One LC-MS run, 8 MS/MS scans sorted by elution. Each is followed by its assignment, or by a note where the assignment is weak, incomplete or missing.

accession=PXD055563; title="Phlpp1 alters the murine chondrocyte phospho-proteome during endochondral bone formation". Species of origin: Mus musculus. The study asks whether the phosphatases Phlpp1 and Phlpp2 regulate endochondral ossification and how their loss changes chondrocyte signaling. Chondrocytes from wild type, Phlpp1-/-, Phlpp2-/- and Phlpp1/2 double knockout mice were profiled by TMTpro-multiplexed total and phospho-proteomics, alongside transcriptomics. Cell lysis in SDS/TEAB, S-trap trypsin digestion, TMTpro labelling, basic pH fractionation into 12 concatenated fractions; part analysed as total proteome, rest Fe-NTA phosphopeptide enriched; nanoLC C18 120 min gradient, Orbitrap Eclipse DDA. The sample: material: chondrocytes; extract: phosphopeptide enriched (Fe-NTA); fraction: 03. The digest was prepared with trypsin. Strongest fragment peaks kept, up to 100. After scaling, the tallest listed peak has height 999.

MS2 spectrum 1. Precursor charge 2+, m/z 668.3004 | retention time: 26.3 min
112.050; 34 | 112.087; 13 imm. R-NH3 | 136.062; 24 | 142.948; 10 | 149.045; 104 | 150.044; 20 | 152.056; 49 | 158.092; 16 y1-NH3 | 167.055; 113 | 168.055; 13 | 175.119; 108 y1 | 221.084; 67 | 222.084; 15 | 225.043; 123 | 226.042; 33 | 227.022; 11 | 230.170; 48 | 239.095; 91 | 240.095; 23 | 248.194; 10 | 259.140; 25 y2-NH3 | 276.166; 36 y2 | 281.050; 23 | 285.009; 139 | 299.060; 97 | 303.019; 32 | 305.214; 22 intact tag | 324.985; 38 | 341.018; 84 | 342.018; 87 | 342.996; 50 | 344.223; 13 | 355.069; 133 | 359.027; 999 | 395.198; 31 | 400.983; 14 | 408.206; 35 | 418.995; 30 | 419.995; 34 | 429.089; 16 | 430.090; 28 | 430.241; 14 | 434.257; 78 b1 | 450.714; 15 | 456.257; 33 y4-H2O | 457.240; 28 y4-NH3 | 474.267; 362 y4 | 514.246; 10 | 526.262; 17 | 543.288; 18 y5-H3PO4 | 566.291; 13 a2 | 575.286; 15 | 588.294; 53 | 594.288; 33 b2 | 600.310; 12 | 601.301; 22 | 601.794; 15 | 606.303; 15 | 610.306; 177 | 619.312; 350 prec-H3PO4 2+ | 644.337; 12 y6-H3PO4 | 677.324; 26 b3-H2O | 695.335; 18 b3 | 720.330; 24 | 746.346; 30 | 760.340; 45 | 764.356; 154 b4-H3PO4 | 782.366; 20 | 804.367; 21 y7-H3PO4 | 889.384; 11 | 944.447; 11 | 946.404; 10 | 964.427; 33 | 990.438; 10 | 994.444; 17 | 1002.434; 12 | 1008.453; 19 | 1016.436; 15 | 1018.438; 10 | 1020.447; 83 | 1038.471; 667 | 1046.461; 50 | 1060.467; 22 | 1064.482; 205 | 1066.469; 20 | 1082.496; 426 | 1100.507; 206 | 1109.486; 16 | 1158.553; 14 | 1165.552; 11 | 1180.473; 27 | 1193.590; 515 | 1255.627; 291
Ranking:
1. [TMTpro]-EC[Carbamidomethyl]TS[Phospho]PTTR 99%
Bond coverage: 6 of 7 | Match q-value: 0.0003 | Protein's organism: Mus musculus | Order not fixed by the main ion series: P5-T6

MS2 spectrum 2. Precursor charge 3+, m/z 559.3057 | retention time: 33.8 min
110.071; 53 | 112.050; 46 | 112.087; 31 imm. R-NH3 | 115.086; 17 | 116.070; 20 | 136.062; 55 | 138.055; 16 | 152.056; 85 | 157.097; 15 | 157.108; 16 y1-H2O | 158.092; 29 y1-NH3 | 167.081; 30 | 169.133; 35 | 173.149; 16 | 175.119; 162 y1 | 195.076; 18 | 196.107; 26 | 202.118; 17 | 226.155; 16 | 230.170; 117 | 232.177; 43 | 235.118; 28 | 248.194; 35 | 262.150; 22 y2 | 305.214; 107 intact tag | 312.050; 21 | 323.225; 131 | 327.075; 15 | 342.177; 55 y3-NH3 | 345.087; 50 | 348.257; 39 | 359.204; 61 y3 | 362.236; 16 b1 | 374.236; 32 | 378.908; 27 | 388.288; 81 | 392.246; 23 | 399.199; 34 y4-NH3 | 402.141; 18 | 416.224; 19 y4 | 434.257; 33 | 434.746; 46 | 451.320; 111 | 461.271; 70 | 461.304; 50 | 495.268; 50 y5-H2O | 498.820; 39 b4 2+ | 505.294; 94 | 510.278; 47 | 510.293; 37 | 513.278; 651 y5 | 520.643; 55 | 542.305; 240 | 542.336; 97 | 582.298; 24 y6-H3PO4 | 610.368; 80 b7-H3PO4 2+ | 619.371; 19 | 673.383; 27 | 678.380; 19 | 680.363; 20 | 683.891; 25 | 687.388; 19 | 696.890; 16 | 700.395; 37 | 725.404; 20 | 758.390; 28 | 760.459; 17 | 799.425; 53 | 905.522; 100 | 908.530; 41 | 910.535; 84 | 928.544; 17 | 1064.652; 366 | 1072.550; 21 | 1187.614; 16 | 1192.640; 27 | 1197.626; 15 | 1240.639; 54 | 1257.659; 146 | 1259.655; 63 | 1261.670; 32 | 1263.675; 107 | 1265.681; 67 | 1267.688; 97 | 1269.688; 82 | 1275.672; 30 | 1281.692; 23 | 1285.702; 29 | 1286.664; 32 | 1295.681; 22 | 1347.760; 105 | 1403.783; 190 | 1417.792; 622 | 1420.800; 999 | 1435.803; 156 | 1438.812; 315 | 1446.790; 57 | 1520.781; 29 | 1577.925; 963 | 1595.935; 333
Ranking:
1. [TMTpro]-GTTK[TMTpro]S[Phospho]PGPSR 90%
Bond coverage: 7 of 9 | Protein's organism: Mus musculus | Order not fixed by the main ion series: T2-K4

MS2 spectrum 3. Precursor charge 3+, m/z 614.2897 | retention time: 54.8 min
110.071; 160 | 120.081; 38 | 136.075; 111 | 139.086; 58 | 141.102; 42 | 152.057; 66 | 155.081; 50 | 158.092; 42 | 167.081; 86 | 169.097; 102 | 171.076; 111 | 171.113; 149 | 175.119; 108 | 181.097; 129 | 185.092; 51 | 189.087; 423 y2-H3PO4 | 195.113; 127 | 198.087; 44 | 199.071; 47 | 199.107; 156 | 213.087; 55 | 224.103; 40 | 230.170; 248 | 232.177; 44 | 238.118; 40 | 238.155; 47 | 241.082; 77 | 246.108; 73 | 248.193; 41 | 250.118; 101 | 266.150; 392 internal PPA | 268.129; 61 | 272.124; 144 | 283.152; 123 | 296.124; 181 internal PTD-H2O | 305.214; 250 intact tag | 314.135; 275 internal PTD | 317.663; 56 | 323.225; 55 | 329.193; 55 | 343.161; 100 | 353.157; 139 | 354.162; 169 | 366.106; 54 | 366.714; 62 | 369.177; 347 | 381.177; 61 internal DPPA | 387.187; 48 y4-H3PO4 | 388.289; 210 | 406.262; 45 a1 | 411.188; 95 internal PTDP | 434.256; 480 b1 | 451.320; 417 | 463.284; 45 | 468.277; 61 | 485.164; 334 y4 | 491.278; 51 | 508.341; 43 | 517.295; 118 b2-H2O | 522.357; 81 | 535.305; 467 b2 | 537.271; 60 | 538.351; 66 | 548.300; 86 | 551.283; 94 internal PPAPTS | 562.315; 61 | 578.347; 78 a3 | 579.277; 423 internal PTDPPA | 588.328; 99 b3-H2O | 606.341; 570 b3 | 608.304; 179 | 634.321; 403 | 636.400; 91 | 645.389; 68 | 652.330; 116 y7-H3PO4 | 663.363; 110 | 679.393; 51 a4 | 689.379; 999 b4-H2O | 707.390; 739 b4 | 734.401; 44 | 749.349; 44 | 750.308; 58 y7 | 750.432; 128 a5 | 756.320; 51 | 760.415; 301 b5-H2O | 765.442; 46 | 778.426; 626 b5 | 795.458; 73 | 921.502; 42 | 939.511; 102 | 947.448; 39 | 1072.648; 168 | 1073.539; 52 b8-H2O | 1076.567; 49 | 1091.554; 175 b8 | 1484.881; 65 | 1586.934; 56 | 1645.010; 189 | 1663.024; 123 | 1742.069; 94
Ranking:
1. [TMTpro]-ETATAPTDPPAPTST[Phospho] 70%
2. [TMTpro]-ETATAPTDPPAPTS[Phospho]T 25%
The site of the modification is ambiguous.
Protein's organism: Mus musculus

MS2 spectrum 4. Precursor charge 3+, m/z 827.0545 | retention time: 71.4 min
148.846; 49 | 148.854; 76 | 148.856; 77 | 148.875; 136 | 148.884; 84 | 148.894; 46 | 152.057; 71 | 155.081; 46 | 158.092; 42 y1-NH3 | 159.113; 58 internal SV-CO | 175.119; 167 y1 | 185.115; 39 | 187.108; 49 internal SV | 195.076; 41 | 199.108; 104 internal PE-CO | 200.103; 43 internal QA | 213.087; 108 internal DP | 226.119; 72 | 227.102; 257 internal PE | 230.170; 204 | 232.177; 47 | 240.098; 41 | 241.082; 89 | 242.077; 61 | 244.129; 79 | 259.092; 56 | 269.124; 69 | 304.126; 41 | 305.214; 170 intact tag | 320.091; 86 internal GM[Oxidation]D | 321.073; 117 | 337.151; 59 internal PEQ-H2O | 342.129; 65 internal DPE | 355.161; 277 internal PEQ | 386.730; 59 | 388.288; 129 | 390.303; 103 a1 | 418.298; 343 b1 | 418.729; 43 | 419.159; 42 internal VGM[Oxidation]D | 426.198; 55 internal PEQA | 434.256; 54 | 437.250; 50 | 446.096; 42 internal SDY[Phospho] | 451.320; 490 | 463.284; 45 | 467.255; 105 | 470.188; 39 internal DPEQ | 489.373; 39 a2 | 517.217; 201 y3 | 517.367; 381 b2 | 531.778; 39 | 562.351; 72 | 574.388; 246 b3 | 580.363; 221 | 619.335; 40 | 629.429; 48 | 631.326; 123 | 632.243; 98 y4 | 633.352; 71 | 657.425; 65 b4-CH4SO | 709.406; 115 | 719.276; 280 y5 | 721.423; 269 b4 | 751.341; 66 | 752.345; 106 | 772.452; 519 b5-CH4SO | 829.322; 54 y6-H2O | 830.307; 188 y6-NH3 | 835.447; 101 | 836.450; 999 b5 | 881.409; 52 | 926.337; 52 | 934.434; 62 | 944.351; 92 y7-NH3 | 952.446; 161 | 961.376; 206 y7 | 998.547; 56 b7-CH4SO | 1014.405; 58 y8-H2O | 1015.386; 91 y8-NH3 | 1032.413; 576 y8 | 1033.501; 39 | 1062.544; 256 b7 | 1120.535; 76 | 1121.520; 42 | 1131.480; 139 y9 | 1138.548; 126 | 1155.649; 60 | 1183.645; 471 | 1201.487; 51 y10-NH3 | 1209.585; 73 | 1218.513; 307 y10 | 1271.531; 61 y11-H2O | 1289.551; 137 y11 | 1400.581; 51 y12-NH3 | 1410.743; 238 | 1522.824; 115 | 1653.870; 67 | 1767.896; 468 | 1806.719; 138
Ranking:
1. [TMTpro]-LVGM[Oxidation]DPEQASVANQSDY[Phospho]VR 99%
Bond coverage: 15 of 18 | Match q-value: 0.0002 | Protein's organism: Mus musculus | Order not fixed by the main ion series: P6-E7, N13-Q14, Y17-V18

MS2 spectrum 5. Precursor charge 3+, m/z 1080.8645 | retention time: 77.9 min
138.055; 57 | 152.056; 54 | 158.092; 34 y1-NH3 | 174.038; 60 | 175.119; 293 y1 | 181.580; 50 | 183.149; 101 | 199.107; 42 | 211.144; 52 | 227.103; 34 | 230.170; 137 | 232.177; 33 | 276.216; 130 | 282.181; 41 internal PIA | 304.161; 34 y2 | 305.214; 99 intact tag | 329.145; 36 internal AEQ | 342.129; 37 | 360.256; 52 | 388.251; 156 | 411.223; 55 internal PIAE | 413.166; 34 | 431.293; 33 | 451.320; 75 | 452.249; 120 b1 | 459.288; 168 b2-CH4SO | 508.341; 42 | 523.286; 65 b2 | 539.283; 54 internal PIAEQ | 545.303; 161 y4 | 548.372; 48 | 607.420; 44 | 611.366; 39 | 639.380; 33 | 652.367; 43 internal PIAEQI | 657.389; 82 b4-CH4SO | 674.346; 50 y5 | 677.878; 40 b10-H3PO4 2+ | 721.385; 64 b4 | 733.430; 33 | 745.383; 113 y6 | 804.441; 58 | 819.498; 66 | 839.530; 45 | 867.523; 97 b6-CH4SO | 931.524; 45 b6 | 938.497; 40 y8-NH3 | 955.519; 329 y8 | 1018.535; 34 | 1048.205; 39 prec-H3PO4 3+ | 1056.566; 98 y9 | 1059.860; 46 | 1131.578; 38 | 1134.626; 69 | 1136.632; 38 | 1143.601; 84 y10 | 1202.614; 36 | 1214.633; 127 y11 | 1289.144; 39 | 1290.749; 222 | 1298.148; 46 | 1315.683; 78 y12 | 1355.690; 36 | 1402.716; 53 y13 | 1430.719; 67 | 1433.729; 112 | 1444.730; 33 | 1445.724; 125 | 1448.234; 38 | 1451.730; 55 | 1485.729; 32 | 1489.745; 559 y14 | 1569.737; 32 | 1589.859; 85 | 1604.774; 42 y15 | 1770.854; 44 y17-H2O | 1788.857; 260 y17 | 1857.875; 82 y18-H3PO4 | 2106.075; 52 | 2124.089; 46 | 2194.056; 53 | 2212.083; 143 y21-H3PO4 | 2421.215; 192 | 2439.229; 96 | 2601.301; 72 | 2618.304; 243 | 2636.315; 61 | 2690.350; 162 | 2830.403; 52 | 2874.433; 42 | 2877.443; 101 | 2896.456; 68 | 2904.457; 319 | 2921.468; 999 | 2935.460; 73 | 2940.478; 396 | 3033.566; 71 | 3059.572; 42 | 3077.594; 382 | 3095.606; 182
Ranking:
1. [TMTpro]-M[Oxidation]APTPIPTRS[Phospho]PSDSSTASTPIAEQIER 95%
Bond coverage: 18 of 26 | Protein's organism: Mus musculus | Order not fixed by the main ion series: P3-T4, P5-I6, P7-S10, P11-S12, P20-I21, Q24-I25

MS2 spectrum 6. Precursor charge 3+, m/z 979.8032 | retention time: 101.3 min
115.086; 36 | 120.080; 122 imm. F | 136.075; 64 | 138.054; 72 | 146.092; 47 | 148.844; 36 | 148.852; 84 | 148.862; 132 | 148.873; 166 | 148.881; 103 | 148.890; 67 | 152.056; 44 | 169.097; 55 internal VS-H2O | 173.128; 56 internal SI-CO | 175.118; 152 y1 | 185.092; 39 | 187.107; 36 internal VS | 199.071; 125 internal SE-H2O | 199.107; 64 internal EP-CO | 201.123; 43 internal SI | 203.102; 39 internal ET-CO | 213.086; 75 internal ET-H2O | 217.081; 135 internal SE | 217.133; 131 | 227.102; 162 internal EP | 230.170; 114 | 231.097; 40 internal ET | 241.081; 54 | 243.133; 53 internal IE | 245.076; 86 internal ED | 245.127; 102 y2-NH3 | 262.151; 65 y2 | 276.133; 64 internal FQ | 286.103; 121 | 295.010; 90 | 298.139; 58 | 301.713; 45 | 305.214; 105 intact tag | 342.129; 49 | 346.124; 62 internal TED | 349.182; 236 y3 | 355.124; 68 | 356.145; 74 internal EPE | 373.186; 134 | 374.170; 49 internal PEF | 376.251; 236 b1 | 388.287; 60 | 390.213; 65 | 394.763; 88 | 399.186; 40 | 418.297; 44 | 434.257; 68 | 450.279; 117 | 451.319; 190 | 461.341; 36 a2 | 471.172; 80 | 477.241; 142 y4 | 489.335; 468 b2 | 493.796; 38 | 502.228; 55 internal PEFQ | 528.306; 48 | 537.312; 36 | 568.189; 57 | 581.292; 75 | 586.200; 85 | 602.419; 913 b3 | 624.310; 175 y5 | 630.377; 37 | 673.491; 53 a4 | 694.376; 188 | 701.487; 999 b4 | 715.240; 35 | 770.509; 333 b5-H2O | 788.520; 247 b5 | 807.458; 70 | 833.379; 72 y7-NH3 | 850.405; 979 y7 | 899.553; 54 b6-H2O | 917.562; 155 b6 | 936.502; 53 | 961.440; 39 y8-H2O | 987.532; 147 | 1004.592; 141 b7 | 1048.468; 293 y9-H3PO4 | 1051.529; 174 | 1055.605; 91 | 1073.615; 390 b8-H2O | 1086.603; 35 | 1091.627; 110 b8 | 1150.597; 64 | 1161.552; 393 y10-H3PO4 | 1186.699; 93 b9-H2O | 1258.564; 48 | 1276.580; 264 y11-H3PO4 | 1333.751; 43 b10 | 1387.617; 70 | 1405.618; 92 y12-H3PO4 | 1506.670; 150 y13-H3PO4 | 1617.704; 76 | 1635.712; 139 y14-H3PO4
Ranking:
1. [TMTpro]-AILVSESSIETEDLS[Phospho]EPEFQSSR 99%
Bond coverage: 15 of 22 | Protein's organism: Mus musculus | Order not fixed by the main ion series: I9-E10, T11-E16, P17-E18

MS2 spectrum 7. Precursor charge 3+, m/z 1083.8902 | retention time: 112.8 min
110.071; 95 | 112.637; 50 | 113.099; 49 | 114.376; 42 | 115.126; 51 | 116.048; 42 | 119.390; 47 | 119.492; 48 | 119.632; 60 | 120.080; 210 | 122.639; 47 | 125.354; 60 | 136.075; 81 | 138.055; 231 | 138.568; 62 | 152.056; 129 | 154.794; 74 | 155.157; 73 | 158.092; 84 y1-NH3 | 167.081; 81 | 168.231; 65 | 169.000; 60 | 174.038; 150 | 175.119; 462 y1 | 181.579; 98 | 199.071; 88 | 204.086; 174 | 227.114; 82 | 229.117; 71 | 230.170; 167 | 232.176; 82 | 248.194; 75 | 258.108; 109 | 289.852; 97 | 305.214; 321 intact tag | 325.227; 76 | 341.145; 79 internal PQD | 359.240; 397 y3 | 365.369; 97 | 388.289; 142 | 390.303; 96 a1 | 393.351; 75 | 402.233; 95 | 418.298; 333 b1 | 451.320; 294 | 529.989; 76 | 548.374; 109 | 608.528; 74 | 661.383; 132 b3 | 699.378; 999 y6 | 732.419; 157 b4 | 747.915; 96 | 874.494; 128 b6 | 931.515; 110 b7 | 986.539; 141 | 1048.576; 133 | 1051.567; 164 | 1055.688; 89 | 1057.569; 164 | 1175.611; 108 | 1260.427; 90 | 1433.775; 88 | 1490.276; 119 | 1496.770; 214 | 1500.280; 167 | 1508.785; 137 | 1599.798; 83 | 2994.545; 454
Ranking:
1. [TMTpro]-LNEAAAGLNQAATELVQASRGT[Phospho]PQDLAR 60%
2. [TMTpro]-LNEAAAGLNQAATELVQAS[Phospho]RGTPQDLAR 20%
3. [TMTpro]-LNEAAAGLNQAAT[Phospho]ELVQASRGTPQDLAR 10%
The site of the modification is ambiguous.
Protein's organism: Mus musculus

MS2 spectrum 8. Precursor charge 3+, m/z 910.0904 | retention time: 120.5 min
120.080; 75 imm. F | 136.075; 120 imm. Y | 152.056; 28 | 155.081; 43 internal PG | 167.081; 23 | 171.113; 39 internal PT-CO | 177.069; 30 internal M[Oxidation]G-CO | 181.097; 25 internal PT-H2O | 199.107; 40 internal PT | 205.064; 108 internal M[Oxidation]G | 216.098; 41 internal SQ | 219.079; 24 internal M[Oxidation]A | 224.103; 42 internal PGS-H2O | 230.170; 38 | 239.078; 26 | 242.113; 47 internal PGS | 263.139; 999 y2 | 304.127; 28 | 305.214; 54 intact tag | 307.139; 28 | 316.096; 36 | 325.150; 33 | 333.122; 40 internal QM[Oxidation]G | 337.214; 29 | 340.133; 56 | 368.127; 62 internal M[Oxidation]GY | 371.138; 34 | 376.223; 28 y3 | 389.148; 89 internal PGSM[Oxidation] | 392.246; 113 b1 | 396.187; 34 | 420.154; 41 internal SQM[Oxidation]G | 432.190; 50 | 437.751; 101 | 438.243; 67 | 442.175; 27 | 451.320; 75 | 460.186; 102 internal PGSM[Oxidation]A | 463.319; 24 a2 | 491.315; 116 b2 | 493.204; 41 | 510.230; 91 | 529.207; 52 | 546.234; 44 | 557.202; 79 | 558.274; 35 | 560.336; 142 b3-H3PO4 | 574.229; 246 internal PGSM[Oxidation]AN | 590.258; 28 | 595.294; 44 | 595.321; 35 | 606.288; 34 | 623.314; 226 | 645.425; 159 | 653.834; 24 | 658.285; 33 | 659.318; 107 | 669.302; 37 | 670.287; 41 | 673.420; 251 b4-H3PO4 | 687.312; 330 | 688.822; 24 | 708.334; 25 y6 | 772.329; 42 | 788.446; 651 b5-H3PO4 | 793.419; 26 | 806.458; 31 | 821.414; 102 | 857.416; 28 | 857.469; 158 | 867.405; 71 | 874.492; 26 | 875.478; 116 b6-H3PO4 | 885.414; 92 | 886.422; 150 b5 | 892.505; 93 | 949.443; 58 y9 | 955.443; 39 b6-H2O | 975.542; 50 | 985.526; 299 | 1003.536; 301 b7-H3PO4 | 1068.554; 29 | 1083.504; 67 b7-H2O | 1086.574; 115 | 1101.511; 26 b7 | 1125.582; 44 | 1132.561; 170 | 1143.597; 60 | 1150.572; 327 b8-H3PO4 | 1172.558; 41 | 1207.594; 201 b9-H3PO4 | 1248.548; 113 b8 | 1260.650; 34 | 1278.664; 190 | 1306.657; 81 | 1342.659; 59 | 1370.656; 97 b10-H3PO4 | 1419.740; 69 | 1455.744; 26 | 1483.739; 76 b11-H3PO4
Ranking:
1. [TMTpro]-SVS[Phospho]LDSQM[Oxidation]GYLPTPGSM[Oxidation]ANLPF 99%
Bond coverage: 9 of 21 | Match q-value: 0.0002 | Protein's organism: Mus musculus | Order not fixed by the main ion series: S3-D5, S6-Q7, G9-T13, P14-S16, M17-N19, P21-F22